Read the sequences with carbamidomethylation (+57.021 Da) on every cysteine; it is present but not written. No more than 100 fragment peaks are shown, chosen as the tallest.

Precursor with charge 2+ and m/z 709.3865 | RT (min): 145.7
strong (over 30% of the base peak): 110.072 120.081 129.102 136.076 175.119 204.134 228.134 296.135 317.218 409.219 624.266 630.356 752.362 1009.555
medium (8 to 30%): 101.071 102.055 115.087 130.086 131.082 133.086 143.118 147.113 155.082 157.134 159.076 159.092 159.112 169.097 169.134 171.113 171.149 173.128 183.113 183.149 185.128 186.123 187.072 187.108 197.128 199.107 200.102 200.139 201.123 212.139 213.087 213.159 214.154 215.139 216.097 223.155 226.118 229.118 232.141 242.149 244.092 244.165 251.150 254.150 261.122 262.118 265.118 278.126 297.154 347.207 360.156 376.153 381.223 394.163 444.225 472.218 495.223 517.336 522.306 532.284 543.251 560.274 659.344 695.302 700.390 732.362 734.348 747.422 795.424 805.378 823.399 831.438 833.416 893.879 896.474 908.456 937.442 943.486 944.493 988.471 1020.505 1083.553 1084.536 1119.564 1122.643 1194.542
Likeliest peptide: SAHLLTYDSILGK
Posterior probability: 0.99
PTMs: none; Chemical formula: C64H104N16O20; Monoisotopic mass: 1416.7613 Da; Precursor error: -2.0 ppm; Bond coverage: 10 of 12; Termini: one end was not made by the enzyme
Ion assignments:
110.072 → imm. H
129.102 → y(1)-H2O
130.086 → y(1)-NH3
131.082 → a(2)
136.076 → imm. Y
147.113 → y(1)
159.076 → b(2)
186.123 → y(2)-H2O
187.108 → y(2)-NH3
204.134 → y(2)
278.126 → b(3)-H2O
296.135 → b(3)
317.218 → y(3)
381.223 → a(4)
409.219 → b(4)
517.336 → y(5)
522.306 → b(5)
630.356 → y(11) 2+
700.390 → precursor-H2O 2+
795.424 → y(7)
896.474 → y(8)
988.471 → b(9)
1009.555 → y(9)
1083.553 → b(10)-H2O
1122.643 → y(10)

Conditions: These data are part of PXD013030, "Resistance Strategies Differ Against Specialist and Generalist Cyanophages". Sample conditions: organism: Synechococcus; treatment: cyanophage infection. The enzyme used for digestion was trypsin. The peptide ions were fragmented by HCD; the mass spectrometer was Q Exactive.